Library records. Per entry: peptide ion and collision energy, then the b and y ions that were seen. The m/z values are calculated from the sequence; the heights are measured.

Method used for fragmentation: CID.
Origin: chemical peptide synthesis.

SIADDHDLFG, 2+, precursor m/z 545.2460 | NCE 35
201.123 (160) [b2]
223.108 (290) [y2]
272.160 (50) [b3]
320.140 (20) [b6(2+)]
387.187 (30) [b4]
409.669 (10) [y7(2+)]
434.196 (60) [b8(2+)]
445.188 (150) [y8(2+)]
451.219 (160) [y4]
501.730 (320) [y9(2+)]
502.214 (100) [b5]
507.730 (999) [b9(2+)]
588.278 (20) [y5]
639.273 (50) [b6]
703.305 (70) [y6]
754.300 (30) [b7]
818.332 (160) [y7]
867.384 (859) [b8]
889.369 (909) [y8]
1014.453 (30) [b9]

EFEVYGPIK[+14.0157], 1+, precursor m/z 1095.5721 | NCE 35
371.265 (310) [y3]
406.161 (40) [b3]
428.287 (699) [y4]
505.229 (30) [b4]
591.350 (879) [y5]
668.293 (50) [b5]
690.419 (999) [y6]
725.314 (50) [b6]
819.461 (220) [y7]
822.367 (20) [b7]
935.451 (100) [b8]
966.529 (420) [y8]

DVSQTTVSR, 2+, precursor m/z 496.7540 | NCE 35
175.119 (114) [y1]
215.103 (409) [b2]
262.151 (431) [y2]
302.135 (227) [b3]
346.190 (45) [y6(2+)]
361.219 (340) [y3]
389.706 (454) [y7(2+)]
430.193 (295) [b4]
439.241 (68) [y8(2+)]
462.267 (522) [y4]
531.241 (295) [b5]
563.315 (999) [y5]
632.289 (159) [b6]
691.373 (386) [y6]
731.357 (182) [b7]
778.405 (885) [y7]
818.389 (45) [b8]

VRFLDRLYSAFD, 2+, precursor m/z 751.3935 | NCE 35
256.177 (21) [b2]
281.113 (62) [y2]
394.232 (52) [b6(2+)]
403.245 (10) [b3]
439.182 (10) [y4]
450.774 (364) [b7(2+)]
516.329 (52) [b4]
532.306 (83) [b8(2+)]
550.275 (135) [y9(2+)]
575.822 (94) [b9(2+)]
602.246 (83) [y5]
611.341 (239) [b10(2+)]
623.809 (52) [y10(2+)]
631.356 (999) [b5]
684.875 (989) [b11(2+)]
701.859 (749) [y11(2+)]
715.330 (166) [y6]
787.457 (31) [b6]
871.431 (791) [y7]
900.541 (21) [b7]
986.458 (62) [y8]
1063.605 (31) [b8]
1099.542 (31) [y9]
1246.610 (146) [y10]

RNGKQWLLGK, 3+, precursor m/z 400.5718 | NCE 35
136.079 (30) [b2(2+)]
147.113 (80) [y1]
159.113 (70) [y3(2+)]
204.134 (460) [y2]
215.655 (90) [y4(2+)]
228.638 (170) [b4(2+)]
271.151 (50) [b2]
292.667 (430) [b5(2+)]
308.694 (200) [y5(2+)]
317.218 (999) [y3]
372.724 (300) [y6(2+)]
385.706 (699) [b6(2+)]
430.302 (959) [y4]
436.771 (40) [y7(2+)]
442.248 (619) [b7(2+)]
456.268 (230) [b4]
465.282 (20) [y8(2+)]
498.791 (619) [b8(2+)]
522.303 (100) [y9(2+)]
527.301 (160) [b9(2+)]
584.326 (220) [b5]
616.382 (889) [y5]
744.440 (70) [y6]
770.406 (30) [b6]
883.490 (20) [b7]

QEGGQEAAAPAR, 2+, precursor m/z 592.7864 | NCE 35
258.108 (80) [b2]
343.209 (999) [y3]
372.151 (40) [b4]
414.246 (719) [y4]
485.283 (440) [y5]
556.320 (400) [y6]
685.363 (280) [y7]
771.327 (80) [b8]
842.364 (200) [b9]
927.464 (240) [y10]

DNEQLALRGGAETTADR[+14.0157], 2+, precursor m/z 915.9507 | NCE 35
304.162 (10) [y2]
359.120 (10) [b3]
375.199 (10) [y3]
470.746 (10) [b8(2+)]
487.178 (20) [b4]
524.263 (10) [y10(2+)]
577.294 (80) [y5]
580.805 (10) [y11(2+)]
600.262 (20) [b5]
616.323 (30) [y12(2+)]
671.299 (10) [b6]
672.865 (30) [y13(2+)]
706.337 (20) [y6]
728.855 (30) [b14(2+)]
736.894 (280) [y14(2+)]
764.374 (20) [b15(2+)]
777.374 (20) [y7]
801.416 (60) [y15(2+)]
821.887 (10) [b16(2+)]
834.395 (40) [y8]
858.437 (999) [y16(2+)]
891.417 (190) [y9]
940.485 (70) [b8]
1054.528 (10) [b10]
1125.565 (30) [b11]
1254.607 (140) [b12]
1355.655 (30) [b13]
1456.703 (10) [b14]
1527.740 (80) [b15]
1642.767 (450) [b16]

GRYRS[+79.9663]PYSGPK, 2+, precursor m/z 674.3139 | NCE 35
214.130 (40) [b2]
244.166 (90) [y2]
276.145 (20) [y5(2+)]
301.187 (170) [y3]
324.671 (10) [y6(2+)]
377.193 (40) [b3]
388.219 (110) [y4]
480.708 (50) [b7(2+)]
486.221 (20) [y8(2+)]
524.224 (130) [b8(2+)]
533.294 (370) [b4]
551.282 (220) [y5]
552.735 (320) [b9(2+)]
567.753 (50) [y9(2+)]
601.261 (150) [b10(2+)]
645.803 (230) [y10(2+)]
648.335 (999) [y6]
700.293 (100) [b5]
797.345 (120) [b6]
815.333 (160) [y7]
960.409 (90) [b7]
971.435 (20) [y8]
1047.441 (80) [b8]
1104.462 (140) [b9]
1134.498 (50) [y9]

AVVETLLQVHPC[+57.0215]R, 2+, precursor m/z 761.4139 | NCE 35
270.181 (30) [b3]
335.150 (30) [y2]
398.698 (20) [y6(2+)]
399.224 (30) [b4]
432.202 (999) [y3]
455.240 (30) [y7(2+)]
500.271 (50) [b5]
511.782 (10) [y8(2+)]
562.306 (110) [y9(2+)]
569.261 (989) [y4]
613.356 (150) [b6]
626.827 (150) [y10(2+)]
668.330 (400) [y5]
674.358 (10) [b12(2+)]
676.361 (260) [y11(2+)]
725.895 (30) [y12(2+)]
726.440 (180) [b7]
796.388 (480) [y6]
854.498 (180) [b8]
909.472 (480) [y7]
953.567 (320) [b9]
1022.556 (160) [y8]
1090.625 (849) [b10]
1123.604 (130) [y9]
1187.678 (20) [b11]
1252.647 (60) [y10]
1347.709 (50) [b12]
1351.715 (30) [y11]

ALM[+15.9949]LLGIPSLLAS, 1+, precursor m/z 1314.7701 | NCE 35
445.248 (20) [b4]
558.332 (60) [b5]
587.340 (500) [y6]
615.353 (380) [b6]
700.424 (300) [y7]
728.438 (999) [b7]
757.445 (100) [y8]
825.490 (20) [b8]
870.529 (20) [y9]
912.522 (140) [b9]
983.614 (30) [y10]
1025.606 (539) [b10]
1130.649 (30) [y11]
1138.690 (769) [b11]
1209.728 (989) [b12]

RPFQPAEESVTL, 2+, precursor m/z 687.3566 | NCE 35
233.150 (130) [y2]
254.161 (10) [b2]
401.230 (20) [b3]
478.235 (10) [b8(2+)]
521.751 (90) [b9(2+)]
529.288 (140) [b4]
548.293 (40) [y5]
571.285 (350) [b10(2+)]
621.809 (999) [b11(2+)]
697.378 (60) [b6]
826.421 (60) [b7]
845.425 (80) [y8]
955.463 (60) [b8]
1042.495 (50) [b9]
1120.552 (10) [y10]
1141.564 (410) [b10]